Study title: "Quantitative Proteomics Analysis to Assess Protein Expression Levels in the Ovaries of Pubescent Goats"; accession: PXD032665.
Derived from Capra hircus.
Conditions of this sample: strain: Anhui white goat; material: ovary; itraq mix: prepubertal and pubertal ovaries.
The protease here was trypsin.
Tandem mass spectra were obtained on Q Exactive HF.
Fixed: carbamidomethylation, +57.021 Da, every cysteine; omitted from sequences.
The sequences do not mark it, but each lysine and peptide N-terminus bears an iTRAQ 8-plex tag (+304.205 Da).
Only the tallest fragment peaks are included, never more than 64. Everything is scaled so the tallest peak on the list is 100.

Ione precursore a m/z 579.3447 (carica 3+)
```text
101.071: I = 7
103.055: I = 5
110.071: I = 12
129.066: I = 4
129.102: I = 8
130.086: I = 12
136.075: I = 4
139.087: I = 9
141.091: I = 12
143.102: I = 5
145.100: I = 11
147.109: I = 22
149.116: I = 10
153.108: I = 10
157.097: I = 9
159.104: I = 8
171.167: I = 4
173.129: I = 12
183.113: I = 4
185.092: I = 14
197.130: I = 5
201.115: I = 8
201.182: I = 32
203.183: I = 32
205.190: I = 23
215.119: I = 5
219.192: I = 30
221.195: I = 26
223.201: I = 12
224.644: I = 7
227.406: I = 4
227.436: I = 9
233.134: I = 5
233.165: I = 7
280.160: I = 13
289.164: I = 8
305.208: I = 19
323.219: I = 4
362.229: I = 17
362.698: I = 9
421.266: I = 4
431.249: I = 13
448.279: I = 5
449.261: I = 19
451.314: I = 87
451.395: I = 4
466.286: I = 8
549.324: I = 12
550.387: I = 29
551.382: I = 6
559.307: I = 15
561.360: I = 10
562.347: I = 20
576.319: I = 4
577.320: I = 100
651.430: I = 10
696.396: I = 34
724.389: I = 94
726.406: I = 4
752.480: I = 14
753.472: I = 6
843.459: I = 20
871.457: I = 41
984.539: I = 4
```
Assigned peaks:
y1 +K	451.31
y2 +V	550.39
y3 +T	651.43
y4 +T	752.48
b1 +G	362.23
b2 +S	449.26
b3 +Q	577.32
b4 +F	724.39
b5 +F	871.46
b6 +I	984.54
b2-H2O	431.25
b3-H2O	559.31
a2	421.27
a3	549.32
a4	696.40
a5	843.46
Q immonium	101.07
intact tag	305.21
Best hit: GSQFFITTVK
Posterior probability: 0.99
Modified residues: only the fixed ones | Precursor mass error: -0.4 ppm | Bond coverage: 9 of 9 | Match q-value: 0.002 | Protein match: Peptidyl-prolyl cis-trans isomerase (PPIB, A0A8C2NNV8) | Position in protein: 166-175 | Organism: Capra hircus | Neutral mass: 1735.012 Da | Residues the ladder does not order: none